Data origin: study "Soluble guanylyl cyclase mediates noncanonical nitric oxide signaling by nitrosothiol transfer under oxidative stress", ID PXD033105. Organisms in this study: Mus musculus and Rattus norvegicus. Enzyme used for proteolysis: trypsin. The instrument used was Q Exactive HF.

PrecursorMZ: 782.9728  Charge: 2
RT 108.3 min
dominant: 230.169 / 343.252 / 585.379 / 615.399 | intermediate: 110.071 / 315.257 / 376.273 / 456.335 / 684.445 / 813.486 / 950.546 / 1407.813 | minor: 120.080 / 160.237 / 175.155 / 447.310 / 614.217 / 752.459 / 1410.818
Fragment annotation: y1 +K[+229.1629] = 376.273, y2 +A = 447.310, y4 +PA = 615.399, y5 +H = 752.459, b1 +[+229.1629]-L = 343.252, b2 +L = 456.335, b3 +E = 585.379, b4 +V = 684.445, b5 +E = 813.486, b6 +H = 950.546, a1 = 315.257, H immonium = 110.071, intact tag = 230.169
Sequences that fit:
  [+229.1629]-LLEVEHPAAK[+229.1629] | secure
Mods: a TMT 6/10/11-plex tag on the N-terminus and a TMT 6/10/11-plex tag on K10
Elemental formula: C66[13C]8H123N15[15N]2O19
Measured neutral mass: 1563.931 Da
Stretches of unproven order: P7-A8